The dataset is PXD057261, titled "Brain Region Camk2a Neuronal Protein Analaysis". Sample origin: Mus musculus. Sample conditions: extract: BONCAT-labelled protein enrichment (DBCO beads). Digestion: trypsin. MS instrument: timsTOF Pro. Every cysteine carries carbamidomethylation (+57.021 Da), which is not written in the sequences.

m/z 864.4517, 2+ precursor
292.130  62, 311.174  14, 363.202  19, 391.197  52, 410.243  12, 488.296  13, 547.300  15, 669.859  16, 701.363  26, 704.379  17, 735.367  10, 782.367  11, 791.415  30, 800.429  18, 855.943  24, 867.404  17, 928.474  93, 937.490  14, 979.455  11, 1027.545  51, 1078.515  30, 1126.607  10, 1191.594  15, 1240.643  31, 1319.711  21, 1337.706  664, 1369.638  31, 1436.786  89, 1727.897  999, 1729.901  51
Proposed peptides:
#1 SGFVPNVVHSSEEVIK, 99%
Elemental formula: C77H122N20O25
Precursor mass error: -0.1 ppm
Matched intensity: 93%
Protein: Ras-related protein Rab-39B (Rab39b, Q8BHC1)
Position in protein: 191-206
Neutral mass: 1726.889 Da
Residues whose order the peaks leave open: S1-F3, S11-E13, V14-K16
Peak annotations: b3 292.13, int. VPN 311.17, a4 363.20, b4 391.20, int. VPNV 410.24, int. PNVVH 547.30, b7 701.36, y6 704.38, y7 791.42, b8 800.43, precursor-NH3++ 855.94, y8 928.47, b9 937.49, y9 1027.55, y10 1126.61, y11 1240.64, y12-H2O 1319.71, y12 1337.71, b13 1369.64, y13 1436.79, precursor 1727.90